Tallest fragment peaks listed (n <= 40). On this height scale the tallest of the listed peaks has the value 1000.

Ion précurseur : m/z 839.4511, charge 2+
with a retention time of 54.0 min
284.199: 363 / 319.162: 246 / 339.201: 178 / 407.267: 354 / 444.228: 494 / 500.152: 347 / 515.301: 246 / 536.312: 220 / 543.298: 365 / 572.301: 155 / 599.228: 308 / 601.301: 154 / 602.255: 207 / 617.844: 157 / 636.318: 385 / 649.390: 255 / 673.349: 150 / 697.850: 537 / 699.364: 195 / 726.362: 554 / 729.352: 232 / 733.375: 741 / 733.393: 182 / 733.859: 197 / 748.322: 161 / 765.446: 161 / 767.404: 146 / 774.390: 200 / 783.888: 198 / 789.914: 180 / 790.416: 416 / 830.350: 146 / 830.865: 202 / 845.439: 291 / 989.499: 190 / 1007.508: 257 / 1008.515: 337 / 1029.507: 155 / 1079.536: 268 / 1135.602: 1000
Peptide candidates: {"VLAC[+57.0215]VKDENLEFLK": "99%"}
Molecular formula: C75H124N18O23S | Theoretical neutral mass: 1676.8807 Da | Precursor mass error: +4.1 ppm | Share of listed intensity explained: 51% | Bond coverage: 9 of 13 | Measured neutral mass: 1676.888 Da | Residues whose order the peaks leave open: D7-N9, F12-K14
Labelled peaks:
mz,ion
284.20,b3
407.27,y3
444.23,b4
515.30,a5
536.31,y4
543.30,b5
617.84,y10²⁺
636.32,b11²⁺
649.39,y5
697.85,y11²⁺
733.38,y12²⁺
789.91,y13²⁺
989.50,y8-H2O
1007.51,y8
1029.51,b9
1135.60,y9

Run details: Biological source: Adineta vaga. Recorded for this sample: material: whole animal soluble protein extract. Proteins were subjected to digestion with trypsin. Instrument: timsTOF Pro.